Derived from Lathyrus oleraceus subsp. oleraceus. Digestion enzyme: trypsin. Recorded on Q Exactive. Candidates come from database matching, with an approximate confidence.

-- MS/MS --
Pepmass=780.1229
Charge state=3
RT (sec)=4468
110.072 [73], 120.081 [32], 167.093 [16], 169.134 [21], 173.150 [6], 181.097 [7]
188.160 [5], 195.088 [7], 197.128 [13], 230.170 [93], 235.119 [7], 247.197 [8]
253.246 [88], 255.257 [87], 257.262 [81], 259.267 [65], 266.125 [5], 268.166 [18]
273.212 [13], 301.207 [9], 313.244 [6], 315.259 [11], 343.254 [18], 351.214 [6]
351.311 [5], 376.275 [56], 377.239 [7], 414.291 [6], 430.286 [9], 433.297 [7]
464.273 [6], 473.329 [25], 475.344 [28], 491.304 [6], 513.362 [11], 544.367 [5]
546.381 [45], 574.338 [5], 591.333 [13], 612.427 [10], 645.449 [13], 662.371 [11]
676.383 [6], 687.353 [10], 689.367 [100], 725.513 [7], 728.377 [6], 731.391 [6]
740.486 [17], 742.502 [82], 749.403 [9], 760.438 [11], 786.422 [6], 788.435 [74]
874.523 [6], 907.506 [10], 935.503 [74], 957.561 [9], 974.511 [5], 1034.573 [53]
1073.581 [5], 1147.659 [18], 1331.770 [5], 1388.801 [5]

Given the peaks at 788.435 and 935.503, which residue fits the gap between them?
Gap of 147.068 observed, consistent with residue mass 147.068 for phenylalanine (F).

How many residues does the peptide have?
It contains 19 residues.

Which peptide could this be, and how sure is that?
#1 (+229.16)-LSSGDVFVIPAGHPVSVK(+229.16)A, high

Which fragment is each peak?
546.381 → y3
343.254 → b1
430.286 → b2
574.338 → b4
689.367 → b5
788.435 → b6
935.503 → b7
1034.573 → b8
1147.659 → b9
315.259 → a1
760.438 → a6
907.506 → a7
266.125 → internal AGH
544.367 → internal SVK(+229.16)
740.486 → internal PVSVK(+229.16)
110.072 → immonium H
120.081 → immonium F
230.170 → cleaved tag

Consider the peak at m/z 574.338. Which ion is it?
That's b4 at m/z 574.338, in other words the first 4 residues (LSSG), charge 1+.

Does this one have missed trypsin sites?
Total missed: 1 (after K18).

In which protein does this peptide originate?
Cupin type-1 domain-containing protein (KIW84_056125, A0A9D5AGJ1, Pisum sativum), residues 359 to 377.